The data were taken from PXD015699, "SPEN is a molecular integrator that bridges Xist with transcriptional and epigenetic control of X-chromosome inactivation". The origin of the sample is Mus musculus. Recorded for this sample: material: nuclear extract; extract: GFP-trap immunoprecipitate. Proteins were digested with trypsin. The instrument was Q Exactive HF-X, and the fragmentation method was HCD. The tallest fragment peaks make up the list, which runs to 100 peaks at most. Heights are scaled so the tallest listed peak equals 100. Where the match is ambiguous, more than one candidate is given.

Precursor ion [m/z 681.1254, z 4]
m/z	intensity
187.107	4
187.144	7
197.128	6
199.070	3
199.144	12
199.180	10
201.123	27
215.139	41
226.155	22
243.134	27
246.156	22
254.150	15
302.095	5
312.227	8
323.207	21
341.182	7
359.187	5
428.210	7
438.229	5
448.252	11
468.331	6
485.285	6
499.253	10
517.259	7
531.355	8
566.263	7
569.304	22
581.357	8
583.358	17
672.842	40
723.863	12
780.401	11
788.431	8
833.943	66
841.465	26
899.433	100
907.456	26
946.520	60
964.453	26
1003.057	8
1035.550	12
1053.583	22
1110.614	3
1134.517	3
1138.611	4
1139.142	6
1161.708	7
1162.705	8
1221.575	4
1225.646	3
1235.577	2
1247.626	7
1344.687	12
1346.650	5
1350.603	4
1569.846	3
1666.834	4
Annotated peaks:
y7	907.456
y8	1035.550
y10	1247.626
y11	1344.687
y11++	672.842
y13	1569.846
y14++	833.943
y16++	946.520
y17++	1003.057
y18++	1053.583
y21+++	788.431
b2	201.123
b4	359.187
b3-H2O	254.150
b4-H2O	341.182
b5-H2O	428.210
internal PKP	323.207
Top hit: VTASSGITIPKPPKPPDKPLMPYMR (very high, 99%)
Formula: C124H205N31O33S2
Mass error: -1.2 ppm
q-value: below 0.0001
Protein match: SWI/SNF-related matrix-associated actin-dependent regulator of chromatin subfamily E member 1 (Smarce1, O54941)
Location: 51-75
Protein's organism: Mus musculus
Observed mass: 2720.472 Da